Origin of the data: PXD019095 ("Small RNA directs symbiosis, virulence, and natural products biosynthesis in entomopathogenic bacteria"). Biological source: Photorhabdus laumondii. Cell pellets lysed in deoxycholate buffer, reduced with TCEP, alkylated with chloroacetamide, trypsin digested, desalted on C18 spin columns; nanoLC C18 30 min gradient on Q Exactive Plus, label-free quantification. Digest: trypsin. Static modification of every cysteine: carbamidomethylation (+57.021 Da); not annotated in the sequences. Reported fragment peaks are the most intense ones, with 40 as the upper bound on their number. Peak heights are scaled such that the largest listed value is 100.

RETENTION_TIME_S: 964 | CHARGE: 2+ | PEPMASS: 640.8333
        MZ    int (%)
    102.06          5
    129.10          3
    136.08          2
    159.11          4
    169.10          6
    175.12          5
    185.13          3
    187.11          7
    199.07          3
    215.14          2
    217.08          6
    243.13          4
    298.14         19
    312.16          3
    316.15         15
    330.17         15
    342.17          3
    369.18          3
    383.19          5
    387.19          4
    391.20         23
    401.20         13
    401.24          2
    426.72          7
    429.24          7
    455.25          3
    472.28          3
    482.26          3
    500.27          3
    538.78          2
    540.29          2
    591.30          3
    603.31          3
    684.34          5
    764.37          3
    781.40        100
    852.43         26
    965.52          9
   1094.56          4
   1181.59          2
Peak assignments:
y1 +R: 175.12
y4 +HVE: 540.29
y6 +GS: 684.34
y7 +P: 781.40
y7 2+: 391.20
y8 +A: 852.43
y8 2+: 426.72
y9 +L: 965.52
y10 +E: 1094.56
y11 +S: 1181.59
y11 2+: 591.30
b2 +VS: 187.11
b3 +E: 316.15
b4 +L: 429.24
b5 +A: 500.27
y7-NH3: 764.37
y10-H2O 2+: 538.78
b2-H2O: 169.10
b3-H2O: 298.14
b5-H2O: 482.26
a2: 159.11
a4: 401.24
a5: 472.28
int. LA: 185.13
int. SE-H2O: 199.07
int. EL-CO: 215.14
int. SE: 217.08
int. EL: 243.13
int. SEL-H2O: 312.16
int. SEL: 330.17
int. SELA: 401.20
Imm-E: 102.06
Peptide call: VSELAPGSHVER
How sure: very high
Modified residues: none
Intensity explained: 92%
Backbone bonds with an ion: 8 of 11
Protein's organism: Photorhabdus laumondii
Precursor neutral mass: 1279.652 Da